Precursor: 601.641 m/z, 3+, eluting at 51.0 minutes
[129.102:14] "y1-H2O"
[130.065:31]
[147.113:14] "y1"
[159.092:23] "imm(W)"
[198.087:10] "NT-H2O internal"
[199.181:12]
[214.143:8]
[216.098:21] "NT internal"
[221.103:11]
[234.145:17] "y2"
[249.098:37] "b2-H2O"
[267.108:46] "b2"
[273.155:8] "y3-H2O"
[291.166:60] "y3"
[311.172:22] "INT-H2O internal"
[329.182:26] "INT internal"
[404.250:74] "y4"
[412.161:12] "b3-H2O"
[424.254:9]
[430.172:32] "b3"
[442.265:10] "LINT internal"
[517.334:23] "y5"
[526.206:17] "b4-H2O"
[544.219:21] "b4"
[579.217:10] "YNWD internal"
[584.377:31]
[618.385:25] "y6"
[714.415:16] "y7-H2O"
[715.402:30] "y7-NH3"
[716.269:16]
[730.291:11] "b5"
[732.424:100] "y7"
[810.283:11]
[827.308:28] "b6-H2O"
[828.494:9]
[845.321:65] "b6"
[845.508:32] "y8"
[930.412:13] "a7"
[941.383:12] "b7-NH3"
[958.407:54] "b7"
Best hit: EHYNWDLINTIIGSK, firm, 99%
Mods: none; Formula: C82H123N21O25; Calculated monoisotopic mass: 1801.8999 Da; Intensity explained: 87%; Order not shown by the fragments: E1-H2

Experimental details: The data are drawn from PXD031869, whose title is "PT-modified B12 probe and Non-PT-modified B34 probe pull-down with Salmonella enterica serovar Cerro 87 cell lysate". Biological source: Salmonella enterica subsp. enterica serovar Cerro. Sample conditions: strain: Cerro 87; material: cell lysate pull-down; medium: LB; treatment: PT-modified DNA probe B12 pull-down. Protease for the digest: trypsin. Which instrument? Q Exactive.